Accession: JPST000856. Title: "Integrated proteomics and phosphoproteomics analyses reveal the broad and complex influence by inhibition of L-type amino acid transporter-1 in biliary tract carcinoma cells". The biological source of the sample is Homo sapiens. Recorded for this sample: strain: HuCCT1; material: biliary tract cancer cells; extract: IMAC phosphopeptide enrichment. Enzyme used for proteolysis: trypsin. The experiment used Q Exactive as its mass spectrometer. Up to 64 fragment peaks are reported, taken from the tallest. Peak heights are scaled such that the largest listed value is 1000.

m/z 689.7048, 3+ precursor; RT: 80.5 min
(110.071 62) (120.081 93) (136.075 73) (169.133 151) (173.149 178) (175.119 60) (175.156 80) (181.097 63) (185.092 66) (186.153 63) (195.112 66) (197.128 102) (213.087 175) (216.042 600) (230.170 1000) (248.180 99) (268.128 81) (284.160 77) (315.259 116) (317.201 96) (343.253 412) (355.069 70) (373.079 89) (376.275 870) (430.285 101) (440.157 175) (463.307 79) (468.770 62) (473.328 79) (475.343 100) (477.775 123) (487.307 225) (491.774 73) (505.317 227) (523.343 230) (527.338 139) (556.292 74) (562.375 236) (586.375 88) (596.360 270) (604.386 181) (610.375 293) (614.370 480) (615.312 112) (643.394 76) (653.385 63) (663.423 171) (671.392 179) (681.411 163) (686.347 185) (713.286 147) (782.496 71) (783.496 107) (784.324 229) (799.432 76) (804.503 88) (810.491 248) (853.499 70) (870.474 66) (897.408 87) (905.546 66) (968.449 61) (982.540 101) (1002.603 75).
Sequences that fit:
1. (tmt)-S(ph)MGGAAIAPPTSLVEK(tmt) (almost certain, 99%)
Modifications: a TMT 6/10/11-plex tag on the N-terminus, phosphorylation on S1 and a TMT 6/10/11-plex tag on K16
Elemental formula: C82[13C]8H154N19[15N]2O29PS
Theoretical neutral mass: 2066.0889 Da
Precursor mass error: +1.8 ppm
Backbone bonds with an ion: 10 of 15
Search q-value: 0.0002
Identified fragments:
(110.071 62) [?] (120.081 93) [?] (136.075 73) [?] (169.133 151) [?] (173.149 178) [?] (175.119 60) [?] (175.156 80) [?] (181.097 63) [?] (185.092 66) [?] (186.153 63) [?] (195.112 66) [?] (197.128 102) [?] (213.087 175) [?] (216.042 600) [?] (230.170 1000) [cleaved tag] (248.180 99) [?] (268.128 81) [?] (284.160 77) [?] (315.259 116) [?] (317.201 96) [?] (343.253 412) [?] (355.069 70) [?] (373.079 89) [?] (376.275 870) [y1] (430.285 101) [?] (440.157 175) [?] (463.307 79) [?] (468.770 62) [?] (473.328 79) [?] (475.343 100) [?] (477.775 123) [?] (487.307 225) [y2-H2O] (491.774 73) [?] (505.317 227) [y2] (523.343 230) [?] (527.338 139) [?] (556.292 74) [?] (562.375 236) [?] (586.375 88) [y3-H2O] (596.360 270) [?] (604.386 181) [y3] (610.375 293) [?] (614.370 480) [?] (615.312 112) [b5-H3PO4] (643.394 76) [?] (653.385 63) [?] (663.423 171) [?] (671.392 179) [?] (681.411 163) [?] (686.347 185) [b6-H3PO4] (713.286 147) [b5] (782.496 71) [?] (783.496 107) [?] (784.324 229) [b6] (799.432 76) [b7-H3PO4] (804.503 88) [y5] (810.491 248) [?] (853.499 70) [?] (870.474 66) [b8-H3PO4] (897.408 87) [b7] (905.546 66) [y6] (968.449 61) [b8] (982.540 101) [?] (1002.603 75) [y7].